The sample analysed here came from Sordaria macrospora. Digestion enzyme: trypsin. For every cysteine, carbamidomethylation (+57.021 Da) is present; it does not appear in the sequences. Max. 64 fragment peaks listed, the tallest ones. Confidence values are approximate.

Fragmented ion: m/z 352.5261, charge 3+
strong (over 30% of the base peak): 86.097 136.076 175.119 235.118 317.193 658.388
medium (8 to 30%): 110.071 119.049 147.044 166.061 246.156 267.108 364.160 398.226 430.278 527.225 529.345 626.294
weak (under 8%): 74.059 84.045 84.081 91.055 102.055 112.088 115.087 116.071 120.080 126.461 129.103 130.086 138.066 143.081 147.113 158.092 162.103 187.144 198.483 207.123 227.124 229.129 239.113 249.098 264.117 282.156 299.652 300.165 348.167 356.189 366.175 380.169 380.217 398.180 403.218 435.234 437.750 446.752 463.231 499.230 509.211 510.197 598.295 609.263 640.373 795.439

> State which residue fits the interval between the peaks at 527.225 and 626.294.
Peak-to-peak difference 99.069; matches valine (V), residue mass 99.068.

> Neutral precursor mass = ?
In daltons, 1054.556, from (m/z − 1.00728) × 3.

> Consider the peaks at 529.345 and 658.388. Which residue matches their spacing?
The peaks are 129.043 apart, matching glutamate (E) with residue mass 129.043.

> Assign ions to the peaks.
imm Y 136.076; y3 317.193; imm L/I 86.097; y6 658.388; PH internal 235.118; y1 175.119; y4 430.278; imm H 110.071; y5 529.345; y7^2+ 398.226; HE internal 267.108; y2 246.156; b4 527.225; b5 626.294; PHE internal 364.160; y8^2+ 446.752; y1-NH3 158.092; y2-NH3 229.129; HEV-H2O internal 348.167; PHEV internal 463.231; y7 795.439; HEV internal 366.175; y3-NH3 300.165; PH-CO internal 207.123; imm E-H2O 84.045; imm E 102.055; a5 598.295; b3 398.180; HE-H2O internal 249.098; b3-H2O 380.169; HE-CO internal 239.113; AA-CO internal 115.087; AA internal 143.081; b4^2+ 264.117; y8-H2O^2+ 437.750; y6-H2O 640.373; a4 499.230; b4-H2O 509.211; imm R-NH3 112.088

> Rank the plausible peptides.
YPHEVIAAR
Match confidence: confident, 99%
Competing matches: none

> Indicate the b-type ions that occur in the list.
b3, b4 and b5.